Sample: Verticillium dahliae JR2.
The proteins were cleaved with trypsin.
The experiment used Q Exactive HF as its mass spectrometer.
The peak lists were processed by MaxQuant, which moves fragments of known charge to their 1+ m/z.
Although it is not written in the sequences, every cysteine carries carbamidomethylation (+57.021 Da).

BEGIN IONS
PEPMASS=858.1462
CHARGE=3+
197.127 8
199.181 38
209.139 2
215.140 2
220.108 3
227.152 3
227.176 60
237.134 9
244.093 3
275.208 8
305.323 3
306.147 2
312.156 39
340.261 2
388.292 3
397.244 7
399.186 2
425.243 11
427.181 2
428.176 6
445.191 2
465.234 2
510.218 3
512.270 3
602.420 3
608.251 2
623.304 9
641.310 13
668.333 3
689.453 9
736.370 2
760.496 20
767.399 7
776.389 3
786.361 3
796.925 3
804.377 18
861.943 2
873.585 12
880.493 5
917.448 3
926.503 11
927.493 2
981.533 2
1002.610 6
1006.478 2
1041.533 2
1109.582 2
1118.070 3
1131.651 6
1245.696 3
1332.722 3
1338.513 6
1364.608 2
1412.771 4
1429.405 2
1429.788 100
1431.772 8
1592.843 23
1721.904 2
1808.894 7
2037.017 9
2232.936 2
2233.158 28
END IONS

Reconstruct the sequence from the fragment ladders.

The precursor ion at m/z 858.1462 carries charge 3+, so its neutral mass is 2571.417 Da.

y series from the C-terminal end, starting value H2O + H+ (19.018):
y2 275.208: +256.190 = a mass that would fit K + K
y3 388.292: +113.084 = L/I
y5 602.420: +214.128 = a mass that would fit L/I + T
y6 689.453: +87.033 = S
y7 760.496: +71.043 = A
y8 873.585: +113.089 = L/I
y9 1002.610: +129.025 = E
y10 1131.651: +129.041 = E
y11 1245.696: +114.045 = N
y12 1332.722: +87.026 = S
y13 1429.788: +97.066 = P
y14 1592.843: +163.055 = Y
y15 1721.904: +129.061 = E
y? 2233.158: +511.254 = a gap, not read here
End of the y ladder to MH+: 339.27 = a gap, not read here

b-ion ladder, read starting at the N-terminus, from a single proton (1.007):
b2 227.176: +226.169 = a mass that would fit L/I + L/I
b3 340.261: +113.085 = L/I

That gives <226.169>L<511.254>EYPSNEELAS<214.128>L<256.190>; these steps do not settle the rest. Each L may be isoleucine.

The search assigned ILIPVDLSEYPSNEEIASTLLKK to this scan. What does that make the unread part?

226.169 Da is IL, whose residues add up to 226.168.
511.254 Da is PVDLS, whose residues add up to 511.264.
214.128 Da is TL, whose residues add up to 214.132.
256.190 Da is KK, whose residues add up to 256.190.
Its calculated mass is 2571.405 Da, and the precursor gives 2571.417.

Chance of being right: 99%
Ion assignments: 197.127 int(PV) | 199.181 a2+ | 215.140 int(TL) | 227.176 b2+ | 244.093 int(NE) | 275.208 y2+ | 312.156 int(PVD) | 340.261 b3+ | 388.292 y3+ | 428.176 int(PSNE) | 445.191 int(DLSE) | 512.270 int(PVDLS) | 602.420 y5+ | 641.310 int(PVDLSE) | 689.453 y6+ | 760.496 y7+ | 796.925 y14++ | 873.585 y8+ | 1002.610 y9+ | 1131.651 y10+ | 1245.696 y11+ | 1332.722 y12+ | 1412.771 y13-NH3+ | 1429.788 y13+ | 1592.843 y14+ | 1721.904 y15+ | 1808.894 y16+ | 2037.017 y18+ | 2233.158 y20+